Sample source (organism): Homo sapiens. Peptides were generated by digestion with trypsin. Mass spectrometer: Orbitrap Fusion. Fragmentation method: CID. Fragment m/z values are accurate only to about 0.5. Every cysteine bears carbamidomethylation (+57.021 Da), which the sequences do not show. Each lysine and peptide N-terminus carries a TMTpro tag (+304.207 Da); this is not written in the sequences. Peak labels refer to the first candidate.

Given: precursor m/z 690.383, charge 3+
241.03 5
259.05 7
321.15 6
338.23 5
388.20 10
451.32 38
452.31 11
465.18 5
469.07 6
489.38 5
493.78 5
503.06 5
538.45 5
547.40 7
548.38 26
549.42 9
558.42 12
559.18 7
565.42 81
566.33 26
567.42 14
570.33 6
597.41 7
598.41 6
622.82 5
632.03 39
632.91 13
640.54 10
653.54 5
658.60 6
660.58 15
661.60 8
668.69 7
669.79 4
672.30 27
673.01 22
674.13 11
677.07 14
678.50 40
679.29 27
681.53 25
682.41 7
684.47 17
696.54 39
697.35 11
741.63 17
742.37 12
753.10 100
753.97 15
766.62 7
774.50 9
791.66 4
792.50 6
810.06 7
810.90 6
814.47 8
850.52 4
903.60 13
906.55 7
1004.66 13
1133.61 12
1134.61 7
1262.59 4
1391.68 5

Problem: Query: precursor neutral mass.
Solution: 2068.127 Da, calculated as (m/z − 1.00728) × 3.

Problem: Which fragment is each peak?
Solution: 451.32 is y1, 565.42 is y2, 678.50 is y3, 469.07 is y5^2+, 774.50 is b4, 903.60 is b5, 1004.66 is b6, 503.06 is b6^2+, 1133.61 is b7, 1262.59 is b8, 632.03 is b8^2+, 1391.68 is b9, 696.54 is b9^2+, 753.10 is b10^2+, 548.38 is y2-NH3, 493.78 is b6-H2O^2+, 558.42 is b7-H2O^2+, 660.58 is b3 or y3-H2O, 684.47 is precursor-H2O^3+, 452.31 is y1 iso1, 549.42 is y2-NH3 iso1, 566.33 is y2 iso1, 1134.61 is b7 iso1

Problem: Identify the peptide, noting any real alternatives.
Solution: ELLNETEEEINK
Reliability: very high, 99%
Close rivals: nothing close